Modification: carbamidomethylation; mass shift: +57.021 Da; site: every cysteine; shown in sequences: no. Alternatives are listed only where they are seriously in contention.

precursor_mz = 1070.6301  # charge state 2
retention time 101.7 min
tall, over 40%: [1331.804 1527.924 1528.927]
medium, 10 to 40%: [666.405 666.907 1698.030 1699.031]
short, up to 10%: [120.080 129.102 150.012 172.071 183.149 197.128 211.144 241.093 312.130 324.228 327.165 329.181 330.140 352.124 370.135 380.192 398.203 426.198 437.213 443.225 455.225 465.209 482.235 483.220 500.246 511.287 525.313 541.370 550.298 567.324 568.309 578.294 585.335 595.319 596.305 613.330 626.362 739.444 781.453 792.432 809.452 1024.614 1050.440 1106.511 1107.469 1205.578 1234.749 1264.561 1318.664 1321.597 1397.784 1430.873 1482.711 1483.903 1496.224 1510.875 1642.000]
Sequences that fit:
#1 NGSAIGLPVPPITALITPGPVR [99%]
Elemental formula: C98H166N26O27
Monoisotopic mass: 2139.2416 Da
Explained intensity: 80%
Cleavages seen: 12 of 21
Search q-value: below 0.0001
Protein match: Transmembrane protein 39A (TMEM39A, Q9NV64)
Protein positions: 39-60
Measured neutral mass: 2139.246 Da
Peak assignments:
y(15) M+1	1528.93
y(15)	1527.92
y(13)	1331.80
y(13)(2+) M+1	666.91
y(17) M+1	1699.03
y(13)(2+)	666.41
y(17)	1698.03
b(4)-18	312.13
b(6)-17	483.22
b(7)-18	595.32
b(6)-18	482.24
b(7)	613.33
b(4)	330.14
b(6)	500.25
y(5)	525.31
b(7)-17	596.31
y(6)	626.36
y(12)	1234.75
a(7)	585.34
int LP	211.14
b(3)-18	241.09
int LP-28	183.15
b(9)	809.45
b(5)	443.23
y(10)	1024.61
y(14)	1430.87
b(5)-17	426.20
y(7)	739.44
b(2)	172.07
a(9)	781.45
int PV	197.13
int GSAI	329.18

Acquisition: The sample material stems from Homo sapiens. The sample: strain: U2OS; material: cells; genotype: overexpression of TMEM55B-GFP; extract: GFP immunoprecipitation, gel bands. The proteins underwent trypsin digestion. Mass spectrometer Orbitrap Fusion Lumos, fragmentation HCD.